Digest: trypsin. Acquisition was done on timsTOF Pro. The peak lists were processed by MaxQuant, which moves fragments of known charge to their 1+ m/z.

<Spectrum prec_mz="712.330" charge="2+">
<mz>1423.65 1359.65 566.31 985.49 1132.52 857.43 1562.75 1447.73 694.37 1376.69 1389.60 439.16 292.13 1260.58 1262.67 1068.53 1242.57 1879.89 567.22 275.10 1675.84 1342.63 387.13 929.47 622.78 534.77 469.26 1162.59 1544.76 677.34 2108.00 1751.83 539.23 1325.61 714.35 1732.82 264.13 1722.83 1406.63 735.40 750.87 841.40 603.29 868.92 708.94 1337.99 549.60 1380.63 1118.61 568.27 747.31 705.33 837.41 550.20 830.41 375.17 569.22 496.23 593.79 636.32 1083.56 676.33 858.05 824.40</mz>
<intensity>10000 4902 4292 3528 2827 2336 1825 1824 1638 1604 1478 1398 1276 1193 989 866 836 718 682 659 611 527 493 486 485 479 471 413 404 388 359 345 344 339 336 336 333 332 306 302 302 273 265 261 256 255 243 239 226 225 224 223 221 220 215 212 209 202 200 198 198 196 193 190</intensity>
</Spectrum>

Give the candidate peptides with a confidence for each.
{"YQM(ox)GAYQPFFR": 0.99}

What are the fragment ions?
- 264.13: a2
- 275.10: b2-NH3
- 292.13: b2
- 375.17: b3-CH4SO
- 439.16: b3
- 469.26: y3
- 539.23: a5
- 550.20: b5-NH3
- 566.31: y4
- 567.22: b5
- 677.34: y5-NH3
- 694.37: y5
- 857.43: y6
- 985.49: y8
- 1068.53: y9-CH4SO
- 1132.52: y9
- 1260.58: y10
- 1423.65: parent

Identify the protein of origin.
Neutral alpha-glucosidase AB (Ganab, Q8BHN3), residues 664 to 674.

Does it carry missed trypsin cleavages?
No site was missed.

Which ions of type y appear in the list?
y3, y4, y5, y6, y8, y9 and y10.